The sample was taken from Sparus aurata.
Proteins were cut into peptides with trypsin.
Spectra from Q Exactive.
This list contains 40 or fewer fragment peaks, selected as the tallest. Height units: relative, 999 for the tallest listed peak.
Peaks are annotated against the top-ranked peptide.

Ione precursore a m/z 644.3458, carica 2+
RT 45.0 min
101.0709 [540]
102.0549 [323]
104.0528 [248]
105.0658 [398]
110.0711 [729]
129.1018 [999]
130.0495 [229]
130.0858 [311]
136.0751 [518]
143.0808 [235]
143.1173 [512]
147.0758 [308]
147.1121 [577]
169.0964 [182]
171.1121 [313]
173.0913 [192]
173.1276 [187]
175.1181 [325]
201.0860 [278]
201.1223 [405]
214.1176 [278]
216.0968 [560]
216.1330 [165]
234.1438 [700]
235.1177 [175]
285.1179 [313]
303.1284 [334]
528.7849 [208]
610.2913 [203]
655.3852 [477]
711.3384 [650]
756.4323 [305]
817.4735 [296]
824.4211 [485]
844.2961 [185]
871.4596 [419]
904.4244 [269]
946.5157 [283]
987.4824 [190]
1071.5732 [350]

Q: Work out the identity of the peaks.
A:
- immonium Q, 101.07
- immonium E, 102.05
- y1-H2O, 129.10
- y1-NH3, 130.09
- y1, 147.11
- b2, 214.12
- y2-H2O, 216.13
- y2, 234.14
- y9-H2O++, 528.78
- y7, 817.47
- y8, 946.52

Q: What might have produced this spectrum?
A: VNQETLQQLSK - probable, 90%
Likely also present: SQSIDTPGVINR (2+, m/z 643.84): y1 175.12, b2 216.10, b3 303.13, y6 655.39, y7 756.43, y8 871.46, y10 1071.57